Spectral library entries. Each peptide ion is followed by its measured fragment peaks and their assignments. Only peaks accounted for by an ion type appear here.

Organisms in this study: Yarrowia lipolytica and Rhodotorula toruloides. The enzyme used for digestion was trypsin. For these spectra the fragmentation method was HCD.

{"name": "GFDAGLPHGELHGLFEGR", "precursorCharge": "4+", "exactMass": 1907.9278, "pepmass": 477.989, "ions": [[110.071, 88, "imm(H)"], [120.080, 588, "imm(F)"], [159.076, 109, "int DA-CO"], [175.119, 66, "y1"], [177.102, 930, "a2"], [187.071, 101, "int DA"], [205.097, 144, "b2"], [207.124, 26, "int PH-CO"], [232.140, 90, "y2"], [235.118, 108, "int PH"], [244.092, 375, "int DAG"], [263.103, 32, "int FD"], [320.124, 82, "b3"], [357.177, 55, "int DAGL"], [361.183, 24, "y3"], [408.211, 75, "y7++"], [417.879, 87, "y11+++"], [437.214, 20, "int HGEL"], [450.230, 521, "y12+++"], [464.753, 49, "y8++"], [473.487, 27, "p-H2O++++"], [487.924, 48, "y13+++"], [506.932, 125, "y14+++"], [508.251, 107, "y4"], [530.611, 244, "y15+++"], [534.268, 48, "int PHGEL"], [557.786, 155, "y10++"], [568.953, 334, "y16+++"], [617.313, 18, "y11-H2O++"], [621.335, 45, "y5"], [626.314, 297, "y11++"], [665.836, 250, "y12-H2O++"], [671.326, 31, "int PHGELH"], [674.841, 1000, "y12++"], [678.356, 296, "y6"], [731.383, 22, "y13++"], [759.893, 143, "y14++"], [815.414, 81, "y7"], [928.497, 47, "y8"], [1057.540, 25, "y9"], [1114.558, 188, "y10"]]}
Est. probability: 99%

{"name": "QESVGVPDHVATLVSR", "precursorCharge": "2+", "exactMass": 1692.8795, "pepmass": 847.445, "ions": [[230.114, 21, "a2"], [258.109, 76, "b2"], [262.151, 23, "y2"], [327.131, 33, "b3-H2O"], [328.116, 22, "b3-NH3"], [345.142, 43, "b3"], [350.145, 19, "int PDH"], [426.199, 21, "b4-H2O"], [427.186, 52, "b4-NH3"], [474.302, 18, "y4"], [483.221, 43, "b5-H2O"], [484.207, 101, "b5-NH3"], [501.233, 35, "b5"], [538.799, 22, "y10-H2O++"], [547.804, 129, "y10++"], [572.309, 42, "a6"], [575.355, 25, "y5"], [582.292, 65, "b6-H2O"], [597.341, 24, "y11++"], [600.302, 26, "b6"], [625.850, 43, "y12++"], [646.392, 75, "y6"], [675.385, 39, "y13++"], [718.898, 62, "y14++"], [745.460, 43, "y7"], [838.445, 301, "p-H2O++"], [838.938, 359, "p-NH3++"], [882.520, 141, "y8"], [997.540, 25, "y9"], [1076.587, 23, "y10-H2O"], [1094.600, 1000, "y10"], [1193.673, 32, "y11"], [1250.692, 203, "y12"], [1349.755, 34, "y13"], [1436.794, 71, "y14"]]}
Est. probability: 99%